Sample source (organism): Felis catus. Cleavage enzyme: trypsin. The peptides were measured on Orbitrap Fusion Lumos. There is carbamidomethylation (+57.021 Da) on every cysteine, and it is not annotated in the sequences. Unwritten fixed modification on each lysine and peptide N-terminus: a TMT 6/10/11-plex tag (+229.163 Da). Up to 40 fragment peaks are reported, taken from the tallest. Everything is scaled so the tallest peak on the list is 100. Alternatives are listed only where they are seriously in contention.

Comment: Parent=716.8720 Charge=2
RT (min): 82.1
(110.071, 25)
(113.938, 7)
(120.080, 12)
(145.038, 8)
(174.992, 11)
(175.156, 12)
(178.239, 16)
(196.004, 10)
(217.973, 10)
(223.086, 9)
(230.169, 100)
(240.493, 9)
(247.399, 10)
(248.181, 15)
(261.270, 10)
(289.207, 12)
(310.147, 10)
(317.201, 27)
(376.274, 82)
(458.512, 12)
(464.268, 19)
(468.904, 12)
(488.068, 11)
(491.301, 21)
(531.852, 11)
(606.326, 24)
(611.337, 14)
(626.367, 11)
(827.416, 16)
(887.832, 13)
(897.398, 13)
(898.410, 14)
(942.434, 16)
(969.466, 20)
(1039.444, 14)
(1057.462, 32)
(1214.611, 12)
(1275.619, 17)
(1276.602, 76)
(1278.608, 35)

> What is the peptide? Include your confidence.
#1 SFFTDDDK: secure

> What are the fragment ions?
376.27  y1
491.30  y2
606.33  y3
969.47  y6
317.20  b1
464.27  b2
611.34  b3
827.42  b5
942.43  b6
1057.46  b7
1039.44  b7-H2O
289.21  a1
120.08  imm F
230.17  cleaved tag

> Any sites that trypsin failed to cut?
Count: 0.

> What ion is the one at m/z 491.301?
The peak at m/z 491.301 is assigned to y2, which represents the last 2 residues (DK), charge 1+.

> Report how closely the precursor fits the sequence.
Error +0.5 ppm vs. calculated m/z 716.8717.